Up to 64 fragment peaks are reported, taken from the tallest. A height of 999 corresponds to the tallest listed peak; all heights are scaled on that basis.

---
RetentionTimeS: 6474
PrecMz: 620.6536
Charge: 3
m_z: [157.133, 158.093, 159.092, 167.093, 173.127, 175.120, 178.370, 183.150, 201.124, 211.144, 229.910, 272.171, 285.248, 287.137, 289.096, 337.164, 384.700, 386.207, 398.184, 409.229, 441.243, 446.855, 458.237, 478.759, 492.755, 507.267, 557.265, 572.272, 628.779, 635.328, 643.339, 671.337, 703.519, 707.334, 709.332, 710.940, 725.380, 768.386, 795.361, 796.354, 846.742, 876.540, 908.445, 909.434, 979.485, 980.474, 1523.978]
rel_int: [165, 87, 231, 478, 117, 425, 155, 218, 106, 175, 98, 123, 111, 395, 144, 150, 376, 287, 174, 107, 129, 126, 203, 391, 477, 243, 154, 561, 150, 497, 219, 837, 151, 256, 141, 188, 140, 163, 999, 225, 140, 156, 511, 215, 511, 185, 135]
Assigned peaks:
* 175.120 = y1
* 507.267 = y4
* 635.328 = y5
* 795.361 = y6
* 398.184 = y6^2
* 908.445 = y7
* 979.485 = y8
* 287.137 = b2
* 386.207 = b3
* 572.272 = b5
* 671.337 = b6
* 768.386 = b7
* 158.093 = y1-17
* 183.150 = internal-PL-28
* 211.144 = internal-PL
* 289.096 = internal-C(cam)Q
Assignment: (cam)-TQVEGVPLALC(cam)QFQGR
Assignment confidence: leaning, 65%
Not ruled out: anything else - doubtful, 35%
Observed mass: 1858.939 Da

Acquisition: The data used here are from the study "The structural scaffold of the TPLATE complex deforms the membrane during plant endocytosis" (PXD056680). The biological material was derived from Arabidopsis thaliana. Proteins were cut into peptides with trypsin.